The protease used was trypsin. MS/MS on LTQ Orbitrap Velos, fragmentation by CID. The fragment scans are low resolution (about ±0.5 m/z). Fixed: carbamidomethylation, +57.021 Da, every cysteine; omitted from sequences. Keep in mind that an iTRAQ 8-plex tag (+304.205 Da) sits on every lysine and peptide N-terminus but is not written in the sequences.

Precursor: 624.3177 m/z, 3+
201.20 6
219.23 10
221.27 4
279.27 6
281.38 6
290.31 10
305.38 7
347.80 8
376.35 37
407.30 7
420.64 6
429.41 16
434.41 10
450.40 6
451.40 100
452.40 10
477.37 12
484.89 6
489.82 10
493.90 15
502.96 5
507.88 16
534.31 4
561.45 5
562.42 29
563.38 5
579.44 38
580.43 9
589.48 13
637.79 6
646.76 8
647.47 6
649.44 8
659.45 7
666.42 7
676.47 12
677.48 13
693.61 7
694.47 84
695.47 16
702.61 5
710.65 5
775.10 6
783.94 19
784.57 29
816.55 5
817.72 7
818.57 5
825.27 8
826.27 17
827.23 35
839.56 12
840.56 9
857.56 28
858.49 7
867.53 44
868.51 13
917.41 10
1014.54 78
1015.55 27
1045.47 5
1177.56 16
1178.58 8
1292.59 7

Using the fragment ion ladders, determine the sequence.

Precursor neutral mass is 1869.931 Da (m/z 624.3177, charge state 3+).

y series, C-terminal residue first, counted from water plus a proton (19.018):
y1 451.40: +432.38 = K(+304.21)
y2 579.44: +128.04 = Q
y3 694.47: +115.03 = D
y4 857.56: +163.09 = Y
Delta (MH+ - last y): 1013.38 = a gap, not read here

For the b series, read from the N-terminus and start from a proton (1.007):
b1 376.35: +375.34 = A with the terminal +304.21
b2 477.37: +101.02 = T
b3 534.31: +56.94 = G
b4 649.44: +115.13 = D
b ion 867.53: +218.09 = a gap (could be A + F, or A + M(+15.99), or M + S, in either order)
b ion 1014.54: +147.01 = F
b ion 1177.56: +163.02 = Y
b ion 1292.59: +115.03 = D
Gap between the last b ion and the whole peptide (MH+, less water): 560.34 = a gap (could be K(+304.21) + Q, in either order)

These singly charged ions give only part of the sequence: ATGD(218.09 Da)FYDQK.

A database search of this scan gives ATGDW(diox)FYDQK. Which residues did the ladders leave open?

- W(diox): calculated 218.069, observed 218.09
Whole peptide: calculated 1869.936 Da, measured 1869.931.

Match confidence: 0.90
Peak assignments: y1 at 451.40 | y2 at 579.44 | y2++ at 290.31 | y3 at 694.47 | y3++ at 347.80 | y4 at 857.56 | y4++ at 429.41 | y5++ at 502.96 | b1 at 376.35 | b2 at 477.37 | b3 at 534.31 | b4 at 649.44 | b5 at 867.53 | b5++ at 434.41 | b6 at 1014.54 | b6++ at 507.88 | b7 at 1177.56 | b7++ at 589.48 | b8 at 1292.59 | b8++ at 646.76 | y2-H2O at 561.45 | y2-NH3 at 562.42 | y3-H2O at 676.47 | y3-NH3 at 677.48 | y4-H2O at 839.56 | y5-H2O++ at 493.90 | y1 isotope at 452.40 | y2-NH3 isotope at 563.38 | y2 isotope at 580.43 | y3 isotope at 695.47 | y4 isotope at 858.49 | b5 isotope at 868.51 | b6 isotope at 1015.55 | b7 isotope at 1178.58